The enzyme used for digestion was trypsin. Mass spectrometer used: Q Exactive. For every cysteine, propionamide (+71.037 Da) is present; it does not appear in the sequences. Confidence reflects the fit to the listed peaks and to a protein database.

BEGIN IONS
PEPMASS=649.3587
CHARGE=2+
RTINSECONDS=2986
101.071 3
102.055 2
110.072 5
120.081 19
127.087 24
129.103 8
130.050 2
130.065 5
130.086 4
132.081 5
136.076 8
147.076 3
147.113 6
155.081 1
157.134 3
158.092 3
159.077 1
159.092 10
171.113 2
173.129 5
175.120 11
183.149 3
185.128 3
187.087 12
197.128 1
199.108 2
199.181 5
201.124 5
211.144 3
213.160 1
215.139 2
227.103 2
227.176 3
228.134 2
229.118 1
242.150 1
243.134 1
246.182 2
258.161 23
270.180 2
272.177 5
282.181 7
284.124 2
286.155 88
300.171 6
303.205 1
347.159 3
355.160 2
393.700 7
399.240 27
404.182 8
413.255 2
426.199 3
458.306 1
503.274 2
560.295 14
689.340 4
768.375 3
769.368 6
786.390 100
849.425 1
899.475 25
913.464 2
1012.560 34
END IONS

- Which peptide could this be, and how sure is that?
  - VWLLPEGAAWR | 99%

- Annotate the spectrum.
  786.390 [y7] | 286.155 [b2] | 1012.560 [y9] | 399.240 [b3] | 899.475 [y8] | 258.161 [a2] | 560.295 [y5] | 175.120 [y1] | 159.092 [imm. W] | 393.700 [y7++] | 769.368 [y7-NH3] | 300.171 [internal WL] | 199.181 [internal LL-CO] | 272.177 [internal WL-CO] | 689.340 [y6] | 183.149 [internal LP-CO] | 211.144 [internal LP] | 426.199 [internal PEGAA] | 768.375 [y7-H2O] | 158.092 [y1-NH3] | 227.176 [internal LL] | 355.160 [internal PEGA] | 503.274 [y4] | 102.055 [imm. E] | 227.103 [internal PE] | 413.255 [internal WLL] | 199.108 [internal PE-CO] | 284.124 [internal PEG]

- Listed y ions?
  y1, y4, y5, y6, y7, y8 and y9.

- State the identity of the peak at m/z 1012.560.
  m/z 1012.560 corresponds to y9, i.e. the last 9 residues (LLPEGAAWR), charge 1+.